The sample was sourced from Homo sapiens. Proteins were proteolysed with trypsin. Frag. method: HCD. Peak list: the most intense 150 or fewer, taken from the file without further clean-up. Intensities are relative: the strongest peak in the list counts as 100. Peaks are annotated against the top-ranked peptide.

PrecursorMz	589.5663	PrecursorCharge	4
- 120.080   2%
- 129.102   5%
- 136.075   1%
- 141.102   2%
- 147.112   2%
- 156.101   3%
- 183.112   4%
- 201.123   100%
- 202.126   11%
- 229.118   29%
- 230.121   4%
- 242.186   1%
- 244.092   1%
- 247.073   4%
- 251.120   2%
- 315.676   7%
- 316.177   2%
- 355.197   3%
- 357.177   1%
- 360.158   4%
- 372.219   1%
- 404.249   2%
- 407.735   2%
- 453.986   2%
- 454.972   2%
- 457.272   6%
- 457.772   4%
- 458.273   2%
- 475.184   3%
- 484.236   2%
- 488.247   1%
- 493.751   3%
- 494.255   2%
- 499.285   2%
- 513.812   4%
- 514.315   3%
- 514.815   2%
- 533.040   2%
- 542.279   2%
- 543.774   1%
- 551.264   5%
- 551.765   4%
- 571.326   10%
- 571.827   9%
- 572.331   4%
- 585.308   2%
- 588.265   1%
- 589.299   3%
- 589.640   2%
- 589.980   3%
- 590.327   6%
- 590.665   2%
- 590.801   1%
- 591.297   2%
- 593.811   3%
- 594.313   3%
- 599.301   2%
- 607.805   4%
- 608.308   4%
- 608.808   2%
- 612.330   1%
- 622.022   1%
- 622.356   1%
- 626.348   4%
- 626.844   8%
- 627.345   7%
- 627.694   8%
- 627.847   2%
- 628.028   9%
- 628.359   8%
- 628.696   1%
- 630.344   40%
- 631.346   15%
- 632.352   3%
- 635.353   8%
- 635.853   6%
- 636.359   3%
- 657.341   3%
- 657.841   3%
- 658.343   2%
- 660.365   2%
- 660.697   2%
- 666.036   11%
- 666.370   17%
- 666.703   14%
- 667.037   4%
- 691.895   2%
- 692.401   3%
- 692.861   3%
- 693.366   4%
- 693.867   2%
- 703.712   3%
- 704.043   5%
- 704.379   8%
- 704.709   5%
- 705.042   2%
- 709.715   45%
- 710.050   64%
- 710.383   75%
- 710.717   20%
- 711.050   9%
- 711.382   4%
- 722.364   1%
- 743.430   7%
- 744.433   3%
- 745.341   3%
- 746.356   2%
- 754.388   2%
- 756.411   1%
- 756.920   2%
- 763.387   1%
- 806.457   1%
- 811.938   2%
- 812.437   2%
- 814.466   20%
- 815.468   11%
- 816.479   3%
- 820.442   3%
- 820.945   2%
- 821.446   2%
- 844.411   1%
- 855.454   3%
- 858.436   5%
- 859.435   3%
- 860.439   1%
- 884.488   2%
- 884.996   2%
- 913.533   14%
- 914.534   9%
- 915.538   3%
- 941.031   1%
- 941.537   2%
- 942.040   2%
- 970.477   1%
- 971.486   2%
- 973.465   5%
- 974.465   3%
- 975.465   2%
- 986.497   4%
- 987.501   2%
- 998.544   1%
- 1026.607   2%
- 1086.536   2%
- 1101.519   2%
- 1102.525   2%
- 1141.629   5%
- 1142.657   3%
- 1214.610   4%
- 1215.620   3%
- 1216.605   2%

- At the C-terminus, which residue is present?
  Residue: lysine (K).

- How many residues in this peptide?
  It contains 20 residues.

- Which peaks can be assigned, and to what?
  y1 +K (147.112); y3 +KE (404.249); y5 +PE (630.344); y5^2 (315.676); y6 +I (743.430); y6^2 (372.219); y7 +A (814.466); y7^2 (407.735); y8 +V (913.533); y8^2 (457.272); y9 +L (1026.607); y9^2 (513.812); y10 +N[+0.9840] (1141.629); y10^2 (571.326); y11^2 +Q (635.353); y12^2 +L (691.895); y13^2 +E (756.411); y14^2 +Q (820.442); y15^2 +K (884.488); y16^2 +L (941.031); y16^3 (627.694); y17^2 +D (998.544); y17^3 (666.036); y18^3 +M (709.715); b2 +DI (229.118); b3 +M (360.158); b4 +D (475.184); b7 +LKQ (844.411); b8 +E (973.465); b9 +L (1086.536); b9^2 (543.774); b10 +Q (1214.610); b10^2 (607.805); y1-18 (129.102); y5-18 (612.330); y11-18^2 (626.348); y11-17^2 (626.844); y14-17^2 (811.938); b10-17^2 (599.301); a2 (201.123); precursor-17^4 (585.308); int LK (242.186); int QN[+0.9840] (244.092); int MD (247.073); int PEK (355.197); int LQN[+0.9840] (357.177); int PEKE (484.236); int LKQE (499.285); a2 iso1 (202.126); b2 iso1 (230.121); y5^2 iso1 (316.177); y8^2 iso1 (457.772); y8^2 iso2 (458.273); y9^2 iso1 (514.315); y9^2 iso2 (514.815); y10^2 iso1 (571.827); y10^2 iso2 (572.331); b10^2 iso1 (608.308); b10^2 iso2 (608.808); y11-17^2 iso1 (627.345); y11-17^2 iso2 (627.847); y16^3 iso1 (628.028); y16^3 iso2 (628.359); y16^3 iso3 (628.696); y5 iso1 (631.346); y5 iso2 (632.352); y11^2 iso1 (635.853); y11^2 iso2 (636.359); y17^3 iso1 (666.370); y17^3 iso2 (666.703); y17^3 iso3 (667.037); y12^2 iso1 (692.401); y18^3 iso1 (710.050); y18^3 iso2 (710.383); y18^3 iso3 (710.717); y6 iso1 (744.433); y14-17^2 iso1 (812.437); y7 iso1 (815.468); y7 iso2 (816.479); y14^2 iso1 (820.945); y14^2 iso2 (821.446); y15^2 iso1 (884.996); y8 iso1 (914.534); y8 iso2 (915.538); y16^2 iso1 (941.537); y16^2 iso2 (942.040); b8 iso1 (974.465); b8 iso2 (975.465); b10 iso1 (1215.620)

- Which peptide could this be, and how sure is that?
  DIMDLKQELQN[+0.9840]LVAIPEKEK [very strong]

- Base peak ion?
  You are looking at a2 at m/z 201.123, which corresponds to the first 2 residues (DI), charge 1+, minus CO.